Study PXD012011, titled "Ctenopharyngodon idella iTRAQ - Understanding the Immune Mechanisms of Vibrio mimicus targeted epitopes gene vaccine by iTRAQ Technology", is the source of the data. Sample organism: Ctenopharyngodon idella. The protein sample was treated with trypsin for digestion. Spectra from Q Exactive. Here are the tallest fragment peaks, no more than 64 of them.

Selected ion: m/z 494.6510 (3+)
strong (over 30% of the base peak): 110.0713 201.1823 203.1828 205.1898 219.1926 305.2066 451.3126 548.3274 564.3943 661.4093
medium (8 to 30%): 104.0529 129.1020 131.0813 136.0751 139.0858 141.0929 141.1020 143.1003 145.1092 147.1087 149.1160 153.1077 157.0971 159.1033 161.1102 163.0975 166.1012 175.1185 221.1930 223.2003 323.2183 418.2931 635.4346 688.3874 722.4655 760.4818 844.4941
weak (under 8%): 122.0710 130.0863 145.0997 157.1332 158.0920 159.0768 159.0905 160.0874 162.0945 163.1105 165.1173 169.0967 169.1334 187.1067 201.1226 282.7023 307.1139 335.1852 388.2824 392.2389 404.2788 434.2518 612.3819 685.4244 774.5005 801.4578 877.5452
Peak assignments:
mz,ion
451.3126,y1
548.3274,b2
661.4093,b3
564.3943,y2
305.2066,whole tag
722.4655,y4
635.4346,y3
760.4818,b4
282.7023,y2++
Call: K(itraq8)DLVSALK(itraq8), moderate, 70%
Neutral mass: 1480.931 Da